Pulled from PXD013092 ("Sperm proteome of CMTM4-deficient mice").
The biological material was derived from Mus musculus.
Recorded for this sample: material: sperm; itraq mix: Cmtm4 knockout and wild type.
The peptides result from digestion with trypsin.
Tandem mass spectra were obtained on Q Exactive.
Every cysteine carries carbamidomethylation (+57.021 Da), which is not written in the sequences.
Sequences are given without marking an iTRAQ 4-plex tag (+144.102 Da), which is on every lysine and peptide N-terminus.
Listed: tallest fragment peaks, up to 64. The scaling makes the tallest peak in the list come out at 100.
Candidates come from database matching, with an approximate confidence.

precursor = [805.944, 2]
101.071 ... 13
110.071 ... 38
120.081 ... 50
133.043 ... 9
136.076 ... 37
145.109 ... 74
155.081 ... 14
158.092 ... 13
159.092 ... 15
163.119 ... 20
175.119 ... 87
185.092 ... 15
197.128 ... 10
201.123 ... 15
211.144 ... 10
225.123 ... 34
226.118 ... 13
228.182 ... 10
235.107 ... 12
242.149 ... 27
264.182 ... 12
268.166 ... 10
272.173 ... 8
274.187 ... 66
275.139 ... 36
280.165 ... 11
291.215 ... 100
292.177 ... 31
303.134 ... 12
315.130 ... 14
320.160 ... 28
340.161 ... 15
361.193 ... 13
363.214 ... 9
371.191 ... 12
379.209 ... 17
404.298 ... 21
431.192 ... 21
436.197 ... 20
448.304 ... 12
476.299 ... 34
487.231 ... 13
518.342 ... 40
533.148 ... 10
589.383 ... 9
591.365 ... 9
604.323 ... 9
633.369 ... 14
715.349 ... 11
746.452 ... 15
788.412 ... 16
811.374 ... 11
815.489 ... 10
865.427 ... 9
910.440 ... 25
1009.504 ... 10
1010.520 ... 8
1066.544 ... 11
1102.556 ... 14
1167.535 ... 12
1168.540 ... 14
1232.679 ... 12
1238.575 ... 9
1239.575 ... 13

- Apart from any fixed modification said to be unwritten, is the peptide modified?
  No, none.

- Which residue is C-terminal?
  Lysine (K).

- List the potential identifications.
  FSPQNFIDNIK
Assignment confidence: very high

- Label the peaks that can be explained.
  {"101.071": "imm(Q)", "120.081": "imm(F)", "145.109": "whole tag", "264.182": "a1", "274.187": "y1-NH3", "291.215": "y1", "292.177": "b1", "340.161": "internal PQN", "379.209": "b2", "404.298": "y2", "487.231": "internal PQNF", "518.342": "y3", "604.323": "b4", "633.369": "y4", "746.452": "y5", "865.427": "b6", "1232.679": "y9"}

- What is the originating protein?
  Phospholipase B1, membrane-associated (Plb1, Q3TTY0), residues 529 to 539.

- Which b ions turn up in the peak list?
  b1, b2, b4 and b6.